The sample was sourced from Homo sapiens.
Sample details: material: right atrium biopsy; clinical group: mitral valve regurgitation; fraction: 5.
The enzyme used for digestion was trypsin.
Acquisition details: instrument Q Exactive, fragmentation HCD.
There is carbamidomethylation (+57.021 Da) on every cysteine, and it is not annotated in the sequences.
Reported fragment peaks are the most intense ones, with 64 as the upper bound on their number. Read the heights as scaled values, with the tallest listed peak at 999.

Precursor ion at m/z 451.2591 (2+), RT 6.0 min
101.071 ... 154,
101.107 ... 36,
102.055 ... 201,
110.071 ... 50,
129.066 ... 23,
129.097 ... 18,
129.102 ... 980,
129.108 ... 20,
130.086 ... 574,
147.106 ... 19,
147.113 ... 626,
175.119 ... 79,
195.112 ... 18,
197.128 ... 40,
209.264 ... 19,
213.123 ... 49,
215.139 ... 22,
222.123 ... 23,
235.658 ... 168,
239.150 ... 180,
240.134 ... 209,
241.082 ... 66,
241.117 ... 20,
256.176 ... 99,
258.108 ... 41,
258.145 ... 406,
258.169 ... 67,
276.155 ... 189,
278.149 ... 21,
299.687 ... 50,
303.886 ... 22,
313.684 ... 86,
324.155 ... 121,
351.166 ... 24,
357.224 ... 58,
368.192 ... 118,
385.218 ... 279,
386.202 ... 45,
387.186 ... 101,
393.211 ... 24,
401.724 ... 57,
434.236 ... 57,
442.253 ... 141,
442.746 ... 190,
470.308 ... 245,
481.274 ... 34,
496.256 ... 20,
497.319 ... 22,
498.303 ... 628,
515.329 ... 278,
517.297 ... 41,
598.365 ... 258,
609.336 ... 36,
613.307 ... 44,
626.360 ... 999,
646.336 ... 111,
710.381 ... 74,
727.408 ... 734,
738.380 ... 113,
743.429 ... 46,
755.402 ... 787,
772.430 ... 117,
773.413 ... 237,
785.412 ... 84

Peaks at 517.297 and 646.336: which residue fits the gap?
Spacing 129.039 -> glutamate (E), residue mass 129.043.

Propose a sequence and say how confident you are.
VREIQEK (high)

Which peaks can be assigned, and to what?
immonium Q 101.071
immonium K 101.107
immonium E 102.055
y1-18 129.102
y1-17 130.086
y1 147.113
b2-17 239.150
b2 256.176
int QE 258.108
y2-18 258.145
y2 276.155
b5^2 313.684
a3 357.224
b3-17 368.192
b3 385.218
y3-18 386.202
y3-17 387.186
y6-17^2 393.211
y6^2 401.724
parent-18^2 442.253
parent-17^2 442.746
a4 470.308
b4-17 481.274
b4 498.303
y4 517.297
a5 598.365
b5-17 609.336
b5 626.360
y5 646.336
a6 727.408
b6-17 738.380
b6 755.402
y6-17 785.412